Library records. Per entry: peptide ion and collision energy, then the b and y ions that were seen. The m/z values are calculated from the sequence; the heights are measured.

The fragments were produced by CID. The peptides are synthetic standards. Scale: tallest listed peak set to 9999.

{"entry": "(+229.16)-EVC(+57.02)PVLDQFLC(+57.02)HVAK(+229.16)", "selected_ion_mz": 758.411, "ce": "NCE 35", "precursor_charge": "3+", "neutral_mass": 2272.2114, "peak_list": [[273.694,100,"y3^2"],[342.224,700,"y4^2"],[359.213,1000,"b1"],[376.276,3601,"y1"],[422.239,1200,"y5^2"],[447.313,9999,"y2"],[458.281,1100,"b2"],[478.781,900,"y6^2"],[546.381,4799,"y3"],[552.315,700,"y7^2"],[616.345,2300,"y8^2"],[618.312,3000,"b3"],[673.858,900,"y9^2"],[683.440,4199,"y4"],[715.365,1400,"b4"],[730.400,2300,"y10^2"],[814.433,3701,"b5"],[828.461,800,"y12^2"],[843.471,3601,"y5"],[864.426,4499,"b12^2"],[908.476,1200,"y13^2"],[913.960,7499,"b13^2"],[927.517,1700,"b6"],[949.479,1500,"b14^2"],[956.555,1800,"y6"],[958.010,1100,"y14^2"],[1042.544,5297,"b7"],[1103.623,600,"y7"],[1170.603,900,"b8"],[1231.682,100,"y8"],[1317.671,1000,"b9"],[1346.709,300,"y9"],[1430.755,1200,"b10"],[1590.786,900,"b11"],[1655.914,100,"y12"]]}

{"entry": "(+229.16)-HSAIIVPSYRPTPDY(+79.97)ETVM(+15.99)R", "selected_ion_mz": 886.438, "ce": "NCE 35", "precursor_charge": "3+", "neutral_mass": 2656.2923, "peak_list": [[319.695,200,"b4^2"],[322.154,200,"y2"],[367.229,1400,"b1"],[376.237,600,"b5^2"],[421.223,200,"y3"],[425.771,300,"b6^2"],[454.261,1000,"b2"],[474.297,100,"b7^2"],[505.188,300,"y7^2"],[522.270,1000,"y4"],[525.298,1800,"b3"],[553.715,200,"y8^2"],[599.345,100,"b9^2"],[604.239,100,"y9^2"],[638.382,2700,"b4"],[651.313,200,"y5"],[652.765,200,"y10^2"],[677.396,4799,"b10^2"],[725.922,300,"b11^2"],[730.816,500,"y11^2"],[751.466,3601,"b5"],[776.446,3798,"b12^2"],[812.347,1200,"y12^2"],[824.972,1000,"b13^2"],[850.535,9999,"b6"],[855.863,1600,"y13^2"],[894.343,1700,"y6"],[904.390,3300,"y14^2"],[947.588,300,"b7"],[953.924,900,"y15^2"],[1004.001,400,"b15^2"],[1009.370,200,"y7"],[1010.466,1500,"y16^2"],[1034.620,900,"b8"],[1067.008,1100,"y17^2"],[1068.522,2500,"b16^2"],[1102.526,1100,"y18^2"],[1106.422,2300,"y8"],[1119.046,500,"b17^2"],[1146.042,3501,"y19^2"],[1168.580,1400,"b18^2"],[1197.683,600,"b9"],[1207.470,200,"y9"],[1242.098,1700,"b19^2"],[1304.523,1899,"y10"],[1353.784,200,"b10"],[1807.772,100,"y14"]]}

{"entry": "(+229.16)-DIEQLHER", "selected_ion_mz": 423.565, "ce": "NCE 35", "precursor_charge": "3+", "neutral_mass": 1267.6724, "peak_list": [[175.119,1400,"y1"],[221.114,3300,"y3^2"],[277.656,1300,"y4^2"],[304.162,3000,"y2"],[341.685,500,"y5^2"],[345.197,2300,"b1"],[406.206,600,"y6^2"],[441.220,9999,"y3"],[458.281,5200,"b2"],[462.749,1000,"y7^2"],[483.266,800,"b6^2"],[547.788,1400,"b7^2"],[554.305,4699,"y4"],[587.324,6601,"b3"],[682.363,1300,"y5"],[715.382,4799,"b4"],[811.406,300,"y6"],[828.466,1700,"b5"]]}

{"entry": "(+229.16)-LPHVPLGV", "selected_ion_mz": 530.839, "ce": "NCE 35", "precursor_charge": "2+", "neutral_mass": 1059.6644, "peak_list": [[288.192,200,"y3"],[338.721,900,"b4^2"],[343.254,600,"b1"],[385.245,6699,"y4"],[387.247,500,"b5^2"],[440.307,100,"b2"],[443.789,2300,"b6^2"],[472.300,1999,"b7^2"],[484.313,800,"y5"],[577.366,1400,"b3"],[676.434,9999,"b4"],[718.425,200,"y7"]]}

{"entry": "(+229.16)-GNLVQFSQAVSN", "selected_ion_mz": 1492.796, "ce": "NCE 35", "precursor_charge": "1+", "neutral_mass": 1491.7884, "peak_list": [[514.319,1000,"b3"],[613.387,2199,"b4"],[741.446,3200,"b5"],[888.514,3200,"b6"],[975.546,1899,"b7"],[1103.605,4299,"b8"],[1174.642,7797,"b9"],[1273.710,9999,"b10"],[1360.742,3701,"b11"]]}

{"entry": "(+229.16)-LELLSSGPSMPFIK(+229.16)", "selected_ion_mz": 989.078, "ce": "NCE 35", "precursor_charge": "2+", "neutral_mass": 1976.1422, "peak_list": [[343.254,600,"b1"],[376.276,2400,"y1"],[472.297,3501,"b2"],[489.360,1100,"y2"],[585.381,4599,"b3"],[636.428,300,"y3"],[698.465,5800,"b4"],[733.481,9999,"y4"],[785.497,3601,"b5"],[864.521,1300,"y5"],[872.529,2800,"b6"],[929.551,3899,"b7"],[951.553,400,"y6"],[1026.603,100,"b8"],[1048.606,4499,"y7"],[1105.628,4599,"y8"],[1113.635,1800,"b9"],[1192.660,3501,"y9"],[1244.676,3899,"b10"],[1279.692,6401,"y10"],[1341.729,100,"b11"],[1392.776,2300,"y11"],[1488.797,1200,"b12"],[1505.860,1400,"y12"],[1601.881,2500,"b13"],[1634.902,900,"y13"]]}

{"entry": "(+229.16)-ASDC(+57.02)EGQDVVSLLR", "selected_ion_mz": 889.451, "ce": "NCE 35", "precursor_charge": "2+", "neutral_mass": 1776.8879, "peak_list": [[301.207,1100,"b1"],[388.239,800,"b2"],[401.287,400,"y3"],[488.319,800,"y4"],[503.266,7699,"b3"],[558.306,400,"y10^2"],[587.388,1500,"y5"],[638.322,1700,"y11^2"],[663.297,1300,"b4"],[686.456,9999,"y6"],[739.351,200,"y13^2"],[792.340,3899,"b5"],[801.483,2500,"y7"],[849.361,2300,"b6"],[929.541,400,"y8"],[977.420,3200,"b7"],[986.563,3798,"y9"],[1092.447,9398,"b8"],[1115.605,800,"y10"],[1191.515,1999,"b9"],[1275.636,7597,"y11"],[1290.583,1899,"b10"],[1377.615,300,"b11"],[1390.663,700,"y12"],[1477.695,2099,"y13"],[1490.699,500,"b12"],[1603.783,1200,"b13"]]}

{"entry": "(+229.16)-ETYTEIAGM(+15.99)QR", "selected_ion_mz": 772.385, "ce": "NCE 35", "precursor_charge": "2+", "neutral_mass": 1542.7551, "peak_list": [[303.178,600,"y2"],[359.213,4499,"b1"],[450.213,100,"y3"],[460.260,2600,"b2"],[461.227,400,"y8^2"],[507.234,2300,"y4"],[578.271,2800,"y5"],[623.324,2900,"b3"],[691.356,6298,"y6"],[724.371,2400,"b4"],[820.398,1100,"y7"],[853.414,9999,"b5"],[921.446,2700,"y8"],[966.498,6098,"b6"],[1037.535,5400,"b7"],[1084.509,2199,"y9"],[1094.557,1999,"b8"],[1185.557,4099,"y10"],[1241.592,900,"b9"],[1369.651,1500,"b10"]]}

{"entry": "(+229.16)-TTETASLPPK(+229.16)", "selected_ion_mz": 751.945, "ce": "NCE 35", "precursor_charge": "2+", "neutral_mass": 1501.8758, "peak_list": [[331.218,400,"b1"],[376.276,4499,"y1"],[432.266,200,"b2"],[473.328,1400,"y2"],[561.308,1200,"b3"],[570.381,9999,"y3"],[662.356,1000,"b4"],[683.465,900,"y4"],[733.393,1600,"b5"],[770.497,700,"y5"],[820.425,3501,"b6"],[841.534,600,"y6"],[933.509,5097,"b7"],[942.582,800,"y7"],[1030.562,300,"b8"],[1071.625,200,"y8"],[1172.672,300,"y9"]]}